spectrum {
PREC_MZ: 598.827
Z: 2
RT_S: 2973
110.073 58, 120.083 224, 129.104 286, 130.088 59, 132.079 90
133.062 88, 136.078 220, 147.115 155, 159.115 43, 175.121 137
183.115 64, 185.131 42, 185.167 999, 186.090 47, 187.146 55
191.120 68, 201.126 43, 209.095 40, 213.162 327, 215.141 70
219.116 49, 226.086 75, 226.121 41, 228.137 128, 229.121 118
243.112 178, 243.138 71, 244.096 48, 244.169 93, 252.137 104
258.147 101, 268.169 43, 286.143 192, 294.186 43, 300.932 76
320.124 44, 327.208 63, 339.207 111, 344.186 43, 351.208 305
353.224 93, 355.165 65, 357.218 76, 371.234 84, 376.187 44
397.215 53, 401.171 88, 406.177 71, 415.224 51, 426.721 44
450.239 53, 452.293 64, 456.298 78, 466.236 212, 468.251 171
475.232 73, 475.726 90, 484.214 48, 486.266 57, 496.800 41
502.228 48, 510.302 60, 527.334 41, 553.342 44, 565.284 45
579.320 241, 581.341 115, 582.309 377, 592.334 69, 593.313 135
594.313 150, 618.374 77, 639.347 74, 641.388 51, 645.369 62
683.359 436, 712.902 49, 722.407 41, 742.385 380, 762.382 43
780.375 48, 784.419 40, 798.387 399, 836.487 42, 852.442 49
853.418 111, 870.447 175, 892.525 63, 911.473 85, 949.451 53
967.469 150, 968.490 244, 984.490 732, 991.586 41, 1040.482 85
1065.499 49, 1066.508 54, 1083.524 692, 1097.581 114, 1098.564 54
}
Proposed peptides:
1) VLNQYLDGFK: near certain
Chemical formula: C56H85N13O16; Calculated monoisotopic mass: 1195.6237 Da; Cleavages seen: 9 of 9; Observed mass: 1195.639 Da; Specificity: one end was not made by the enzyme; Order taken from the database: none
Annotated peaks:
m/z 120.083: Imm-F
m/z 129.104: y1-H2O
m/z 130.088: y1-NH3
m/z 136.078: Imm-Y
m/z 147.115: y1
m/z 185.167: a2
m/z 213.162: b2
m/z 286.143: internal LDG
m/z 294.186: y2
m/z 327.208: b3
m/z 351.208: y3
m/z 406.177: internal NQY
m/z 426.721: y7-H2O^2
m/z 466.236: y4
m/z 579.320: y5
m/z 742.385: y6
m/z 852.442: y7-H2O
m/z 853.418: y7-NH3
m/z 870.447: y7
m/z 967.469: y8-NH3
m/z 984.490: y8
m/z 1097.581: y9

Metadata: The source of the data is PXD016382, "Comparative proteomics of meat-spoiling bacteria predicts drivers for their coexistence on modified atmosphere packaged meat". Sample details: material: bacterial cells; medium: meat simulation medium; time: exponential growth phase. Cleavage enzyme: trypsin. Fragmentation by HCD; spectra measured on Q Exactive HF-X.